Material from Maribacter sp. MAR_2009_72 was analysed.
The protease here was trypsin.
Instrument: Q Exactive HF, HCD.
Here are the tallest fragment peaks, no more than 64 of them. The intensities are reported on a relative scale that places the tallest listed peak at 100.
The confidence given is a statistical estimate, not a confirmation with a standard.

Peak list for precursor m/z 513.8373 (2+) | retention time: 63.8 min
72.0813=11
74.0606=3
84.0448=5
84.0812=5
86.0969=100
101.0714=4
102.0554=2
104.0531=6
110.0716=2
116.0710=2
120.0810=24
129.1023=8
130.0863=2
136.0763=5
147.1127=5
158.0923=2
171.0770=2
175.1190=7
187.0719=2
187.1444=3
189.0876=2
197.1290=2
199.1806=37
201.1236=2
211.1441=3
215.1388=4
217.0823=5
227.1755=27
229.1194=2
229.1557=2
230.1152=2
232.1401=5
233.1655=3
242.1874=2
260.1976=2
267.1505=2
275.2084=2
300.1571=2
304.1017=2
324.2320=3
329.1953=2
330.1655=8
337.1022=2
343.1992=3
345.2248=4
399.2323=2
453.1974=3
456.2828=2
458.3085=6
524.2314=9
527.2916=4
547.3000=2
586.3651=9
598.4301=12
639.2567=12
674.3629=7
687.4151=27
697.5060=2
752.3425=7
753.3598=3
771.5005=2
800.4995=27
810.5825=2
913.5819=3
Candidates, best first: {"LLITQLIGR": "99%"}
Chemical formula: C47H87N13O12
Calculated monoisotopic mass: 1025.6597 Da
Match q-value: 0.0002
Measured neutral mass: 1025.660 Da
Residues whose order the peaks leave open: none
Fragment ions: 74.0606 immonium T, 84.0448 immonium Q-NH3, 86.0969 immonium L/I, 101.0714 immonium Q, 158.0923 y1-NH3, 175.1190 y1, 187.1444 internal IT-CO, 197.1290 internal IT-H2O, 199.1806 a2, 215.1388 internal IT, 227.1755 b2, 230.1152 internal TQ, 232.1401 y2, 343.1992 internal ITQ, 345.2248 y3, 456.2828 internal LITQ, 458.3085 y4, 586.3651 y5, 687.4151 y6, 800.4995 y7, 913.5819 y8